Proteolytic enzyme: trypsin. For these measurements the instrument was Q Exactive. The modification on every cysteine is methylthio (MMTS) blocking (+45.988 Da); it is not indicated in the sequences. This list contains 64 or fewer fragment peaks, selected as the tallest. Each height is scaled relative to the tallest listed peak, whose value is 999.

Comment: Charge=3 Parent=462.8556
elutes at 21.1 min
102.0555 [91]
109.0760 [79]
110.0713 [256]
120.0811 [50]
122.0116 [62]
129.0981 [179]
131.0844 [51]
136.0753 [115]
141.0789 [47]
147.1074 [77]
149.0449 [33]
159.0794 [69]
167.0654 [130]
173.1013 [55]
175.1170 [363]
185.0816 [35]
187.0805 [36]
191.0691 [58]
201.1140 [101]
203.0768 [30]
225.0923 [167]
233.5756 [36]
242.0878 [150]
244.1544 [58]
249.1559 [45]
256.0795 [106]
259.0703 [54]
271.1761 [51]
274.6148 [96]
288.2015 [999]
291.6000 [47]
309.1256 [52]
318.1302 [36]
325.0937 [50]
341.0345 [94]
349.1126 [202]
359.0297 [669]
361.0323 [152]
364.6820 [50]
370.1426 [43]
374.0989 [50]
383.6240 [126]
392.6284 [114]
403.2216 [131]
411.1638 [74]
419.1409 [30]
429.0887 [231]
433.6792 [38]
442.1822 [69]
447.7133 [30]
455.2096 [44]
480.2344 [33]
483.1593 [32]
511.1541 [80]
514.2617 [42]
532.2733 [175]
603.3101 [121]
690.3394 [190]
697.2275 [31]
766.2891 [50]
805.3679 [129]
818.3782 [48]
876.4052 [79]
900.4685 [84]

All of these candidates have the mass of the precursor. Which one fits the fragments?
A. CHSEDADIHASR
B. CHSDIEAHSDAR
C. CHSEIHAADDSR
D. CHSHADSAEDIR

D fits best.

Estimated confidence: confident
What each peak is:
102.0555 → Imm-E
110.0713 → Imm-H
122.0116 → a1
175.1170 → y1
256.0795 → b4^2
259.0703 → a2
271.1761 → y2-NH3
288.2015 → y2
291.6000 → b5^2
349.1126 → b6^2
374.0989 → b3
383.6240 → b7-H2O^2
392.6284 → b7^2
411.1638 → SHAD internal
419.1409 → b8-H2O^2
483.1593 → a4
511.1541 → b4
514.2617 → y4-H2O
532.2733 → y4
603.3101 → y5
690.3394 → y6
697.2275 → b6
805.3679 → y7
876.4052 → y8